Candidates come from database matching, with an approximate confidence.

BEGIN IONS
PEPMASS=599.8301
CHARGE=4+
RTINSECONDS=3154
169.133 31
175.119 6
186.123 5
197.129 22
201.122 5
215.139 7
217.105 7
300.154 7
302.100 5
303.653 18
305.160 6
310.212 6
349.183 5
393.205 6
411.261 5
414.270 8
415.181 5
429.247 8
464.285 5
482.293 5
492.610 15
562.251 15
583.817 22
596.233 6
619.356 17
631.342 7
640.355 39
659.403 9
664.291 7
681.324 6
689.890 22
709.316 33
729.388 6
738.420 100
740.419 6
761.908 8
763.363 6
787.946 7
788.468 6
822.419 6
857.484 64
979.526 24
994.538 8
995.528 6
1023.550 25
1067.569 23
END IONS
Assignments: 857.48 = y7; 429.25 = y7++; 994.54 = y8; 583.82 = y10++; 640.36 = y11++; 689.89 = y12++; 738.42 = y13++; 492.61 = y13+++; 787.95 = y14++; 596.23 = b5; 709.32 = b6; 681.32 = a6; 169.13 = int VP-CO; 197.13 = int VP; 215.14 = int LT; 300.15 = int DAL; 302.10 = int DDA; 310.21 = int IVP; 411.26 = int PVLT; 415.18 = int DDAL; 482.29 = int PVLTA; 619.36 = int PVLTAH
Match: FFDDALIVPVLTAHPTEVQRK (prob. 90%)
Modified residues: none
Calculated monoisotopic mass: 2395.2900 Da
Precursor error: +0.5 ppm
Matched intensity: 66%
Cleavages seen: 9 of 20
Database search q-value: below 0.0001
Measured neutral mass: 2395.291 Da

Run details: Taxon: Burkholderia sp. H5.7(2011). Sample details: strain: SRS-46; genome: SAMN08567954; material: cells; treatment: uranyl nitrate; dose: 1000 µM uranium; time: 1 day; medium: 4 M medium with 0.04% yeast extract. Digest: trypsin. Which instrument? Q Exactive.